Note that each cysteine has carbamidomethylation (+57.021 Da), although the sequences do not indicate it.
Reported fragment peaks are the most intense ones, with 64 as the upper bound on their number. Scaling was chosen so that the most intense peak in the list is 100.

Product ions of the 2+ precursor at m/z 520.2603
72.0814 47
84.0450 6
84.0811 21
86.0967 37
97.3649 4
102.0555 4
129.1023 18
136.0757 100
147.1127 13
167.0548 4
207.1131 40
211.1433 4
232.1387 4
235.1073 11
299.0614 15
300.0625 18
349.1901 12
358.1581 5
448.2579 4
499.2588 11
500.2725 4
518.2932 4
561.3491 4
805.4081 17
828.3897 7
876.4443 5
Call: YADELVAMK (confident, 99%)
Mods: none | Formula: C46H74N10O15S | Theoretical neutral mass: 1038.5056 Da | Cleavages seen: 5 of 8 | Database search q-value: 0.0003 | Neutral mass: 1038.506 Da | Residues whose order the peaks leave open: D3-L5, A7-M8
Assignments: imm. V 72.0814; imm. E-H2O 84.0450; imm. K-NH3 84.0811; imm. L/I 86.0967; imm. E 102.0555; y1-H2O 129.1023; imm. Y 136.0757; y1 147.1127; a2 207.1131; b2 235.1073; y3 349.1901; int DEL 358.1581; y4 448.2579; y7 805.4081; y8 876.4443

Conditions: Sample organism: Microbacterium sp. Recorded for this sample: strain: HG3. Enzyme: trypsin. Data acquired on Q Exactive HF.